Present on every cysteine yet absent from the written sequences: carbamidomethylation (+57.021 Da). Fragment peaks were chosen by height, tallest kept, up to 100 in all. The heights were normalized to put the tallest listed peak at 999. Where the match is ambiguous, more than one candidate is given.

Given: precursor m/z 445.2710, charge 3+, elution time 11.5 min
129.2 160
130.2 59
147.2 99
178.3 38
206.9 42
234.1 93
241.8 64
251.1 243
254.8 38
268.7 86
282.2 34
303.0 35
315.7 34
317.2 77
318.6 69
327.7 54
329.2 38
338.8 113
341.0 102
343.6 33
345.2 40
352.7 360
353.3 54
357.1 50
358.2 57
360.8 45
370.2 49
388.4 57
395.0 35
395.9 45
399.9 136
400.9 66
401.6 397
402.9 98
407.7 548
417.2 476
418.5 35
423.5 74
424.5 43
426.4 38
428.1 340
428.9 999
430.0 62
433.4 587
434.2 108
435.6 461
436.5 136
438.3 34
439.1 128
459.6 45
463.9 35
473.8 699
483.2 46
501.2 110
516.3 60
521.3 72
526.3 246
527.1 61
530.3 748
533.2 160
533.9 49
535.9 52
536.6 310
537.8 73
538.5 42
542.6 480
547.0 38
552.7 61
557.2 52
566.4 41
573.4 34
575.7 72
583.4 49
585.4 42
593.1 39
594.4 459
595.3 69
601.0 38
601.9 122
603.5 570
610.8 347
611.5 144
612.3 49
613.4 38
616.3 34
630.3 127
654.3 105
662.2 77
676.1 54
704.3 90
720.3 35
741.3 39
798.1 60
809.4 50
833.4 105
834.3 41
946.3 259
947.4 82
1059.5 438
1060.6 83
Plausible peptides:
#1 LHREPAEIIKK | 99%
Mods: none
Formula: C60H104N18O16
Calculated monoisotopic mass: 1332.7878 Da
Error: +2.5 ppm
Share of listed intensity explained: 45%
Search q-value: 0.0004
Organism: Trichococcus patagoniensis
Measured neutral mass: 1332.791 Da
Order taken from the database: R3-E4
Peak labels: 530.3 b9++, 473.8 b8++, 407.7 y10+++, 542.6 y9++, 417.2 b7++, 594.4 b10++, 1059.5 b9+, 352.7 b6++, 610.8 y10++, 946.3 b8+, 251.1 b2+, 129.2 y1-H2O+ or y2-H2O++, 399.9 y7++, 630.3 y5+, 601.9 y10-H2O++, 501.2 y4+, 833.4 b7+, 147.2 y1+, 704.3 b6+, 268.7 b4++, 1060.6 b9+ isotope, 947.4 b8+ isotope, 317.2 b5++, 388.4 y3+, 834.3 b7+ isotope

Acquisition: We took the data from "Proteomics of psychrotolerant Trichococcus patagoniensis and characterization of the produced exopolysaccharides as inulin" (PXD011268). Sample species: Trichococcus patagoniensis. Experimental condition: strain: DSM 18806T; material: cells; treatment: growth at 0 °C; extract: French press lysate, in-gel tryptic digest; fraction: gel slice b. The protease used was trypsin. Instrument = LTQ Orbitrap; fragmentation = CID. The fragment scans are low resolution (about ±0.5 m/z).